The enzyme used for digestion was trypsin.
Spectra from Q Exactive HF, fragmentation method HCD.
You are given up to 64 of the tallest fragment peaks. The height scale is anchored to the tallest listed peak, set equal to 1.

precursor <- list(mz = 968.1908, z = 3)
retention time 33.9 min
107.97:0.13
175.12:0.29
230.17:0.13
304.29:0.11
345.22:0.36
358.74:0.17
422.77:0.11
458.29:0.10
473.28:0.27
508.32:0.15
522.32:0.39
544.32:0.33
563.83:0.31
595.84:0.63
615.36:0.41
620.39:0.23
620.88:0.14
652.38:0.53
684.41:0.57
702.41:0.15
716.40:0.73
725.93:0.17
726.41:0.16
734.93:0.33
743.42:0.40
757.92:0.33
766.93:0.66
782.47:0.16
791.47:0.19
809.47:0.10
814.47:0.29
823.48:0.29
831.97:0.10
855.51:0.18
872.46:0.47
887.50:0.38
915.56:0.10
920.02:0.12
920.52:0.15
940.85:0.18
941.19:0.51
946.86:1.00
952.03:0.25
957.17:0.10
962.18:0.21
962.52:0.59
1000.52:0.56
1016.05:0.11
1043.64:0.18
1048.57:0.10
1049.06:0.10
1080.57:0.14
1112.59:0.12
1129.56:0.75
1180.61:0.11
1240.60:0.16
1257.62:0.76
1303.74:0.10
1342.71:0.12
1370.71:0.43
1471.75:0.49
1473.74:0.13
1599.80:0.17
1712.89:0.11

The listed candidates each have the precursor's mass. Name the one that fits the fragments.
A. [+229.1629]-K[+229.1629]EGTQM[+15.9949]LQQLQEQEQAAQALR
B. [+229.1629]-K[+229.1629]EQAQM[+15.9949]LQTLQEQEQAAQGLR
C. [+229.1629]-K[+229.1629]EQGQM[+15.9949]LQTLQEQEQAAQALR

[+229.1629]-K[+229.1629]EQAQM[+15.9949]LQTLQEQEQAAQGLR, option B.

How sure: 99%
Matched peaks: y1 at 175.12 | cleaved tag at 230.17 | y3 at 345.22 | b2²⁺ at 358.74 | b3²⁺ at 422.77 | b4²⁺ at 458.29 | y4 at 473.28 | b5²⁺ at 522.32 | y5 at 544.32 | b6²⁺ at 595.84 | y6 at 615.36 | b7²⁺ at 652.38 | b8²⁺ at 716.40 | y7 at 743.42 | b9-H2O²⁺ at 757.92 | b9²⁺ at 766.93 | b10-H2O²⁺ at 814.47 | b10²⁺ at 823.48 | y8 at 872.46 | b11²⁺ at 887.50 | b4 at 915.56 | precursor-CH4SO³⁺ at 946.86 | b12²⁺ at 952.03 | precursor-H2O³⁺ at 962.18 | precursor-NH3³⁺ at 962.52 | y9 at 1000.52 | b13²⁺ at 1016.05 | b5 at 1043.64 | b14²⁺ at 1080.57 | y10 at 1129.56 | y11-NH3 at 1240.60 | y11 at 1257.62 | b7 at 1303.74 | y12 at 1370.71 | y13 at 1471.75 | y14 at 1599.80 | y15 at 1712.89